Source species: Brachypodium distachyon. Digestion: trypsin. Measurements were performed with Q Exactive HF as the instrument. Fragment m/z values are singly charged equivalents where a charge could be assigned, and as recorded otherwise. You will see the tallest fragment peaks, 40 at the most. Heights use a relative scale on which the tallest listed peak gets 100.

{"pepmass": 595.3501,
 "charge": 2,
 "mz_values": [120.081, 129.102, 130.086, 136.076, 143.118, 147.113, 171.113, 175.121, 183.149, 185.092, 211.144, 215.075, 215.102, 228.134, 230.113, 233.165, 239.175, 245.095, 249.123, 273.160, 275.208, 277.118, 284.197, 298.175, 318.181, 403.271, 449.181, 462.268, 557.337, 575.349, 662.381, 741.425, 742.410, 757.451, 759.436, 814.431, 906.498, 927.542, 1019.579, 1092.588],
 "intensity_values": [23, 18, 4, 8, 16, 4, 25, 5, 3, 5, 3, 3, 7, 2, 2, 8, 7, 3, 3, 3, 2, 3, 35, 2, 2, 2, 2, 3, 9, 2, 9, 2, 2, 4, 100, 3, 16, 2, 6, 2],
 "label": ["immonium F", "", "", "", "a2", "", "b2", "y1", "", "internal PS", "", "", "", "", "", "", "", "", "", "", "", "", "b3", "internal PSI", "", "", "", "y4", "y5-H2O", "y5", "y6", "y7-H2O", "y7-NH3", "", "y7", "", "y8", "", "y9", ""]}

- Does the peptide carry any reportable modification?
  None to report.

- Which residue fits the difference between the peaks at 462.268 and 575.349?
  A difference of 113.081 is observed; it matches leucine or isoleucine (L/I), residue mass 113.084.

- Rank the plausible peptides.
  GILFPSISSIR (99%)

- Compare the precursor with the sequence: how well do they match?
  The computed m/z is 595.3506; the error is therefore -0.8 ppm.

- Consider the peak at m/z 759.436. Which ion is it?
  At m/z 759.436: y7, corresponding to the last 7 residues (PSISSIR), charge 1+.

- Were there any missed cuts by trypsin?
  None.

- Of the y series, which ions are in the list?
  y1, y4, y5, y6, y7, y8 and y9.